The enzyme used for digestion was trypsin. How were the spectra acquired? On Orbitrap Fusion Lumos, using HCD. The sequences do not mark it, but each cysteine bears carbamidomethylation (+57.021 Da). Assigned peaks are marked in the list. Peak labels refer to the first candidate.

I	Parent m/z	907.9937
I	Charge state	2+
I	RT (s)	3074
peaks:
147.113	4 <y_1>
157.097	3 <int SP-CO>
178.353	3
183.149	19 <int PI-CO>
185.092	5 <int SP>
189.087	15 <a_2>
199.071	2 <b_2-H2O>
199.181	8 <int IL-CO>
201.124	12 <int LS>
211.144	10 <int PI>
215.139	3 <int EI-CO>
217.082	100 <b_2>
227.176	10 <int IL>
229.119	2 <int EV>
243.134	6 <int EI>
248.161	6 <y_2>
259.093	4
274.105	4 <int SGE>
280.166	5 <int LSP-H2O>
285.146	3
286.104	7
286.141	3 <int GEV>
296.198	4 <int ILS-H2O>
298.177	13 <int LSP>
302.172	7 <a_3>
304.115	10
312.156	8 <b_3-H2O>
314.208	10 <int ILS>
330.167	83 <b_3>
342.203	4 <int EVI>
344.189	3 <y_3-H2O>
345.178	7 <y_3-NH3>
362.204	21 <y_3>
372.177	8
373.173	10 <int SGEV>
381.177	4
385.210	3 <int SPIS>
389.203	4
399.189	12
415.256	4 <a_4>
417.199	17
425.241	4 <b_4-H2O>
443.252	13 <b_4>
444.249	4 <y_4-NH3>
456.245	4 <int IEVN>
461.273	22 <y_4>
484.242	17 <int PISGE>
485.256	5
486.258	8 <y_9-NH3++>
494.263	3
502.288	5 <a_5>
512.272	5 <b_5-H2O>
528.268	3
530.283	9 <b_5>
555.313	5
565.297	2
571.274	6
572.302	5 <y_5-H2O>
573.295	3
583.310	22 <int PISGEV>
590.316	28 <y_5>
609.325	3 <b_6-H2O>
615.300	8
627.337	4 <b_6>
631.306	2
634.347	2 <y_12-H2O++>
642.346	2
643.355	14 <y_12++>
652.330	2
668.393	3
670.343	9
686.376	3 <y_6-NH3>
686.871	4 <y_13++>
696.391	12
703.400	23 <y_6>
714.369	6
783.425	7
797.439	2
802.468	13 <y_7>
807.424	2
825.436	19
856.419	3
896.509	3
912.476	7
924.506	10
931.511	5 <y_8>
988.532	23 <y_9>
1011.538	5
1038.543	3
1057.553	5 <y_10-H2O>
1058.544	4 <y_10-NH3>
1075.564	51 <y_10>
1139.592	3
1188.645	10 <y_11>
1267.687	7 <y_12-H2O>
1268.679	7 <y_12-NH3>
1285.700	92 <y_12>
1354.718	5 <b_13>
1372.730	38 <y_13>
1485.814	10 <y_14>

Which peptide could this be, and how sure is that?
SEILSPISGEVIEVNTK (99%)

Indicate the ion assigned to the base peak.
At m/z 217.082 the ion is b_2, which denotes the first 2 residues (SE), charge 1+.

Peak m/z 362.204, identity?
The ion at m/z 362.204 is y_3, corresponding to the last 3 residues (NTK), charge 1+.

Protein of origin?
Glycine cleavage system H protein 3, mitochondrial (GDH3, Q9LQL0), residues 101 to 117; number of other genes with the same peptide: 1.